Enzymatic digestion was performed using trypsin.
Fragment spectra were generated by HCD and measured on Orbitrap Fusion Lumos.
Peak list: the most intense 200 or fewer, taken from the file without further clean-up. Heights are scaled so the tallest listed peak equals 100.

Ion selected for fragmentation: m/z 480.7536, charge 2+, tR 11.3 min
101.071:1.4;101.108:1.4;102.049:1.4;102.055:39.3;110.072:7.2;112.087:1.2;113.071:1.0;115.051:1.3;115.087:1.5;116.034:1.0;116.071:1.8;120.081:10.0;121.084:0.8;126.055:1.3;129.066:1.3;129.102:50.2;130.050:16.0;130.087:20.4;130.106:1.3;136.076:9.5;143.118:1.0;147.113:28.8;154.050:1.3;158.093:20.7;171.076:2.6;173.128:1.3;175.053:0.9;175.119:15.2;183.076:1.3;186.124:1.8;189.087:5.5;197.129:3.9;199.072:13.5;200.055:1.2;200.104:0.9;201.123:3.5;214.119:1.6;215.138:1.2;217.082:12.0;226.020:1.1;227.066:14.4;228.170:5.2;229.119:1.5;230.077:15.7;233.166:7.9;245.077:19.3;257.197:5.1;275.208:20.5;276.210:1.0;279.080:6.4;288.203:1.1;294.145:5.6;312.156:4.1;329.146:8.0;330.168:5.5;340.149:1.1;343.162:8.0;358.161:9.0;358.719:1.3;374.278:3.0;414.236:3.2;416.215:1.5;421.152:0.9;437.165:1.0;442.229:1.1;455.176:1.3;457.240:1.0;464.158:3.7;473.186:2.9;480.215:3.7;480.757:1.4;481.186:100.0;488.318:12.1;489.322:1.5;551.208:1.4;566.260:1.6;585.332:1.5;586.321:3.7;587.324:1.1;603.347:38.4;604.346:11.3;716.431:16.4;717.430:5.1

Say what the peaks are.
175.119 (y1+ +R), 288.203 (y2+ +L), 488.318 (y4+ +SL), 603.347 (y5+ +D), 229.119 (b2+ +DL), 358.161 (b3+ +E), 473.186 (b4+ +D), 158.093 (y1-NH3+), 585.332 (y5-H2O+), 586.321 (y5-NH3+), 414.236 (y7-H2O++), 340.149 (b3-H2O+), 455.176 (b4-H2O+), 201.123 (a2+), 330.168 (a3+), 480.757 (p++), 102.055 (immonium E), 112.087 (immonium R-NH3), 489.322 (y4+ isotope), 587.324 (y5-NH3+ isotope), 604.346 (y5+ isotope)

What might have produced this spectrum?
DLEDSLLR (0.90)

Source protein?
Dynein axonemal heavy chain 10 (DNAH10, Q8IVF4), residues 3591 to 3598.

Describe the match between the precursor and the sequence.
Expected m/z 480.7535; deviation +0.3 ppm.

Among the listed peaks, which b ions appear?
b2, b3 and b4.

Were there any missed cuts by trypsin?
None were missed.